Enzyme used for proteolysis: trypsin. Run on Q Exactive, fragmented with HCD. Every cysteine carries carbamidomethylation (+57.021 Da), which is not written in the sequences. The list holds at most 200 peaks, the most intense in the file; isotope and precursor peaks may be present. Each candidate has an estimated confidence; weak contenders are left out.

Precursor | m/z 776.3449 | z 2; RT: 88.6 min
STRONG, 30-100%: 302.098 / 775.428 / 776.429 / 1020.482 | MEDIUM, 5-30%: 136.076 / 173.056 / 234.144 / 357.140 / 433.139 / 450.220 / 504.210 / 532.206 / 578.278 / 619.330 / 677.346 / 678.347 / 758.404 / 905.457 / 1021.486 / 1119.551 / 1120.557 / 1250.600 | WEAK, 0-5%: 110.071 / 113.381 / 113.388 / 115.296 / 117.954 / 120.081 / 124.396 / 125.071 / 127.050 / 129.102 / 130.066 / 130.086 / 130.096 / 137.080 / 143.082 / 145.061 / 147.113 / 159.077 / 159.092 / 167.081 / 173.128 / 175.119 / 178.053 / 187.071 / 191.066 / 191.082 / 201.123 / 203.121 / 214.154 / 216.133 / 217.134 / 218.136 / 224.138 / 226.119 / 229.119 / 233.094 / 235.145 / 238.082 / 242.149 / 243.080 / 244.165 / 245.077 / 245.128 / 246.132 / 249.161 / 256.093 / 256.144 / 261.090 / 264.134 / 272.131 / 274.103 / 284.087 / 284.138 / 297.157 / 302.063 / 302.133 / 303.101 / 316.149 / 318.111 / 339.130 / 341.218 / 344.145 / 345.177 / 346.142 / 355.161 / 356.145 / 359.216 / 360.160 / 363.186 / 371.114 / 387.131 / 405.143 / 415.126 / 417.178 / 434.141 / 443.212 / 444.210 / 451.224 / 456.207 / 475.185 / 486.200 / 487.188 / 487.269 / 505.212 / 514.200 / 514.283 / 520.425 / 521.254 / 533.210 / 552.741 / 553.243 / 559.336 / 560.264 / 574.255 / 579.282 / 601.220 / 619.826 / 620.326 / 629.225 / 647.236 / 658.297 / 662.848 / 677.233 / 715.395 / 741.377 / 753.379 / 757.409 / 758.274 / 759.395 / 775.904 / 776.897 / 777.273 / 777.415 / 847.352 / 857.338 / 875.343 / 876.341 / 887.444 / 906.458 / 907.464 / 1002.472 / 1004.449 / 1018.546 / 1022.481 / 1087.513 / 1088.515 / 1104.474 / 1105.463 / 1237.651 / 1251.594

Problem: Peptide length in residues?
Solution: The peptide is 15 residues long.

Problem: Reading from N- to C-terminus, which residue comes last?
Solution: Lysine, i.e. K.

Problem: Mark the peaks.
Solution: 147.113 -> y1, 234.144 -> y2, 363.186 -> y3, 450.220 -> y4, 521.254 -> y5, 578.278 -> y6, 677.346 -> y7, 905.457 -> y9, 1020.482 -> y10, 1119.551 -> y11, 1250.600 -> y12, 173.056 -> b2, 302.098 -> b3, 433.139 -> b4, 532.206 -> b5, 647.236 -> b6, 875.343 -> b8, 129.102 -> y1-H2O, 130.086 -> y1-NH3, 216.133 -> y2-H2O, 345.177 -> y3-H2O, 560.264 -> y6-H2O, 758.404 -> y8-H2O, 759.395 -> y8-NH3, 887.444 -> y9-H2O, 1002.472 -> y10-H2O, 284.087 -> b3-H2O, 415.126 -> b4-H2O, 514.200 -> b5-H2O, 629.225 -> b6-H2O, 857.338 -> b8-H2O, 145.061 -> a2, 274.103 -> a3, 405.143 -> a4, 504.210 -> a5, 847.352 -> a8, 159.077 -> AS internal, 187.071 -> GE internal, 201.123 -> EV-CO internal, 229.119 -> EV internal, 233.094 -> EM-CO internal, 243.080 -> EM-H2O internal, 245.077 -> DE internal, 261.090 -> EM internal, 318.111 -> GEM internal, 344.145 -> VDE internal, 346.142 -> MVD internal, 360.160 -> EMV internal, 417.178 -> GEMV internal, 443.212 -> VDEV internal, 475.185 -> EMVD internal, 303.101 -> b3 iso1, 434.141 -> b4 iso1, 451.224 -> y4 iso1, 505.212 -> a5 iso1, 533.210 -> b5 iso1, 579.282 -> y6 iso1, 678.347 -> y7 iso1, 876.341 -> b8 iso1, 906.458 -> y9 iso1, 907.464 -> y9 iso2, 1021.486 -> y10 iso1, 1022.481 -> y10 iso2, 1120.557 -> y11 iso1, 1251.594 -> y12 iso1

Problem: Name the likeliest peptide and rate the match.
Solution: N[Deamidated]GEMVDEVVGASESK
ID confidence: 99%

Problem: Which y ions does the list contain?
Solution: y1, y2, y3, y4, y5, y6, y7, y9, y10, y11 and y12.